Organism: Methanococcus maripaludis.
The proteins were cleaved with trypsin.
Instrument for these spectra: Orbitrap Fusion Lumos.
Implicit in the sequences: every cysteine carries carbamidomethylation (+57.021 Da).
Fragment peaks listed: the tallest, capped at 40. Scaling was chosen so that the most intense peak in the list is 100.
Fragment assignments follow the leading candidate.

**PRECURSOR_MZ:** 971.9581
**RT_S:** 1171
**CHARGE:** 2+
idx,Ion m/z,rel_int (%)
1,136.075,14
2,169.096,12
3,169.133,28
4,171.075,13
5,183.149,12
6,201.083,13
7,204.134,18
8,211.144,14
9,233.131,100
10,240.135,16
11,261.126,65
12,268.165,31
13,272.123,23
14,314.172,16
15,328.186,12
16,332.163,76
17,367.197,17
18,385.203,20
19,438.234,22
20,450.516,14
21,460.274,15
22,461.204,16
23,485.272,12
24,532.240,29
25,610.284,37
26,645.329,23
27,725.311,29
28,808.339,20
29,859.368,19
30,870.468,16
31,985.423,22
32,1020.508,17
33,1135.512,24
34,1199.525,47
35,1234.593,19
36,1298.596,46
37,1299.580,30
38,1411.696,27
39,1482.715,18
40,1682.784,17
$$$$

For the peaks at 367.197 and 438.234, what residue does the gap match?
The two peaks differ by 71.037; this matches alanine (A), residue mass 71.037.

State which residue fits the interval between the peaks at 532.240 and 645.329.
Gap: 113.089 | Match: leucine or isoleucine (L/I) | Residue mass: 113.084

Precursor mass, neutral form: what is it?
1941.902 Da; that is (m/z − 1.00728) times 2.

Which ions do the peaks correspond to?
y2 (204.134) | y3 (367.197) | y4 (438.234) | y6 (610.284) | y7 (725.311) | y9 (985.423) | y11 (1199.525) | y12 (1298.596) | b5 (532.240) | b6 (645.329) | y12-CH4SO (1234.593) | internal IAE (314.172) | internal LVD (328.186) | imm Y (136.075)

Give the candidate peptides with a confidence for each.
MIAESLVDVLM[Oxidation]DGDAYGK
Conf.: almost certain
Other candidates: none

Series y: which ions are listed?
y2, y3, y4, y6, y7, y9, y11 and y12.